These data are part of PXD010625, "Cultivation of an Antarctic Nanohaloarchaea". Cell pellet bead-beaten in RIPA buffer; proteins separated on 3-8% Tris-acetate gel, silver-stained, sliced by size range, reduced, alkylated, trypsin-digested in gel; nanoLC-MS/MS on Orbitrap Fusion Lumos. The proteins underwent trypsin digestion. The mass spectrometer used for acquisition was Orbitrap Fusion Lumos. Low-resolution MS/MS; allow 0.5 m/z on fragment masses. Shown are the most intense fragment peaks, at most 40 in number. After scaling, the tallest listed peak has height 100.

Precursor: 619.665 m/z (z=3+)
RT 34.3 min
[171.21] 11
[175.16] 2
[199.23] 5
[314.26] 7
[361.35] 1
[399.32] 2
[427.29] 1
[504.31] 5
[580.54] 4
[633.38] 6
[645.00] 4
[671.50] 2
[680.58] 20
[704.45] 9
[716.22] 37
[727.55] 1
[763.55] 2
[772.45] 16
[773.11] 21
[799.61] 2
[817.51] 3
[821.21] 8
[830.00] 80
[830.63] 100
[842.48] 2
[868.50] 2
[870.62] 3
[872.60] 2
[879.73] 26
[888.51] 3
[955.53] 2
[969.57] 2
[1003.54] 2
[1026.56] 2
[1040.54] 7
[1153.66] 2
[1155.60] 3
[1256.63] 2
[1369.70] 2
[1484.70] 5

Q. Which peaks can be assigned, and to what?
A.
171.21 a2
175.16 y1
199.23 b2
314.26 b3
399.32 a4
427.29 b4
504.31 y4
580.54 y10++
633.38 y5
645.00 y11++
680.58 y12++
704.45 y6
716.22 y13++
772.45 y14++
817.51 y7
821.21 y15-H2O++
830.00 y15++
879.73 y16++
888.51 y8
969.57 b9
1003.54 y9
1040.54 b10
1153.66 b11

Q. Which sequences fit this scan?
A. VVDLAAERDALAETIDR (almost certain, 99%)

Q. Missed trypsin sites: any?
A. Number missed: 1, directly after R8.